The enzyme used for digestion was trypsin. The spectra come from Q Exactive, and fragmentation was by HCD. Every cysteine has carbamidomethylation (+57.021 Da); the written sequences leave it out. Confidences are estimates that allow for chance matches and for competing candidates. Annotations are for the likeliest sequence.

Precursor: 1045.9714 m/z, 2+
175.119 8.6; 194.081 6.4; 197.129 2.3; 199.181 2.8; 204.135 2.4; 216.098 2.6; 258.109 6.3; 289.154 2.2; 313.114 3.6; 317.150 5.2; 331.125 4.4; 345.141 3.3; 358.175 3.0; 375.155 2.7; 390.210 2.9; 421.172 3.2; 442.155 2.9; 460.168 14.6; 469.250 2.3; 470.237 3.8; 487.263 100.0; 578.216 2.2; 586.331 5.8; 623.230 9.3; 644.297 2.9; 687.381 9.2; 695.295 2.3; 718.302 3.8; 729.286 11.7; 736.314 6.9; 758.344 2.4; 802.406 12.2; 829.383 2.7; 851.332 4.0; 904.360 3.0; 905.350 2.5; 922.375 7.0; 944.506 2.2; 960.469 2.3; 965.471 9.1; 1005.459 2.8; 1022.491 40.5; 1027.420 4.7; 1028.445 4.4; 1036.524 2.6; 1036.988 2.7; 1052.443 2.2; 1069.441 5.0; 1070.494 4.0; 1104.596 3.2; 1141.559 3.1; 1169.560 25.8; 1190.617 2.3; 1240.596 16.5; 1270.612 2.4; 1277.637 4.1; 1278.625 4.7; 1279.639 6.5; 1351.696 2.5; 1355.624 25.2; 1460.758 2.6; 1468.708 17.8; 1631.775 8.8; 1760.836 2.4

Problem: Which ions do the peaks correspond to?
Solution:
m/z 175.119: y1
m/z 197.129: VP internal
m/z 216.098: SQ internal
m/z 258.109: QE internal
m/z 313.114: b3-H2O
m/z 331.125: b3
m/z 345.141: SQE internal
m/z 390.210: y3
m/z 421.172: QEY internal
m/z 442.155: b4-H2O
m/z 460.168: b4
m/z 469.250: y4-H2O
m/z 470.237: y4-NH3
m/z 487.263: y4
m/z 586.331: y5
m/z 623.230: b5
m/z 687.381: y6
m/z 718.302: b6-H2O
m/z 736.314: b6
m/z 802.406: y7
m/z 905.350: b8-NH3
m/z 922.375: b8
m/z 965.471: y8
m/z 1005.459: y9-NH3
m/z 1022.491: y9
m/z 1069.441: b9
m/z 1169.560: y10
m/z 1240.596: y11
m/z 1355.624: y12
m/z 1468.708: y13
m/z 1631.775: y14

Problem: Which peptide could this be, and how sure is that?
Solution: DSQEYLDAFGYDTVPSQR
Match probability: 0.99

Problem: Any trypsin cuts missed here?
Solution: Zero.

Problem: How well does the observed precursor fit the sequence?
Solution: Computed m/z 1045.9687, giving +2.6 ppm error.

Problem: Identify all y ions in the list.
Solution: y1, y3, y4, y5, y6, y7, y8, y9, y10, y11, y12, y13 and y14.